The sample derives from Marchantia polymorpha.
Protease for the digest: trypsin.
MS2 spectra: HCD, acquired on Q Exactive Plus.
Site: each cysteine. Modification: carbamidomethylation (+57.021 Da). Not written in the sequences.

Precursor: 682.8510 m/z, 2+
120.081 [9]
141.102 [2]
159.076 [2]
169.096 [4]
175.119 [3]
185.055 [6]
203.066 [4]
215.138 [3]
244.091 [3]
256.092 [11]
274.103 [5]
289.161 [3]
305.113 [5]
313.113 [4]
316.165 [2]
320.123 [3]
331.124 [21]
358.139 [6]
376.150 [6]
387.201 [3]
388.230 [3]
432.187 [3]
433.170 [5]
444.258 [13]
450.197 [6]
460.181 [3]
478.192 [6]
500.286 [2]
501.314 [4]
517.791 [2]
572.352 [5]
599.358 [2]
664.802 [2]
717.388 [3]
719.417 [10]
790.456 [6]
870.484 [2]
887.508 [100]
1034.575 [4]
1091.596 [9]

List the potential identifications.
DSAGFPAFALVNR
Probability: 0.99

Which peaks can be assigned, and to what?
175.119 y1; 289.161 y2; 388.230 y3; 501.314 y4; 572.352 y5; 719.417 y6; 790.456 y7; 887.508 y8; 444.258 y8 2+; 1034.575 y9; 517.791 y9 2+; 1091.596 y10; 203.066 b2; 274.103 b3; 331.124 b4; 478.192 b5; 870.484 y8-NH3; 185.055 b2-H2O; 256.092 b3-H2O; 313.113 b4-H2O; 460.181 b5-H2O; 450.197 a5; 141.102 internal PA-CO; 159.076 internal SA; 169.096 internal PA; 316.165 internal FPA; 387.201 internal PAFA; 500.286 internal PAFAL; 599.358 internal PAFALV; 120.081 immonium F